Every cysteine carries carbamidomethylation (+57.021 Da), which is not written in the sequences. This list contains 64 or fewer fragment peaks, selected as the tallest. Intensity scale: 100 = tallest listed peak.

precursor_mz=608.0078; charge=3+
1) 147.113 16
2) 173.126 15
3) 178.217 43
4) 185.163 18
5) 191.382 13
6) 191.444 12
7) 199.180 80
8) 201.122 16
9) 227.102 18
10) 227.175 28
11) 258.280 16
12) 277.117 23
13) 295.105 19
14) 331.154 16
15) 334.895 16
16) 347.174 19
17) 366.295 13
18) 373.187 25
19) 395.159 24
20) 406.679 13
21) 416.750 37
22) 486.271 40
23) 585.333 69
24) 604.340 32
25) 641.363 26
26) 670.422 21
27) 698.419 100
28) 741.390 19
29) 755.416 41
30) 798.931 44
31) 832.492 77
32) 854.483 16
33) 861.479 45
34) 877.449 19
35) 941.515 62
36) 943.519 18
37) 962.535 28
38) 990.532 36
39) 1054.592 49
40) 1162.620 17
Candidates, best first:
#1 RLSEVIYEPFQLLSK - 90%
Bond coverage: 6 of 14 | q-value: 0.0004 | Observed mass: 1821.002 Da
Fragment annotation: y1 = 147.11, internal-PFQ = 373.19, y7 2+ = 416.75, b4 = 486.27, b5 = 585.33, a6 = 670.42, b6 = 698.42, y7 = 832.49, b7 = 861.48, y8-H2O = 943.52, a8 = 962.54, b8 = 990.53

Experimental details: Sampled organism(s): Homo sapiens. Experimental condition: material: retinal pigment epithelium, organelle-enriched fraction; clinical group: no AMD (Minnesota Grading System stage 1). Cleaved with trypsin. The experiment used Orbitrap Fusion Lumos as its mass spectrometer.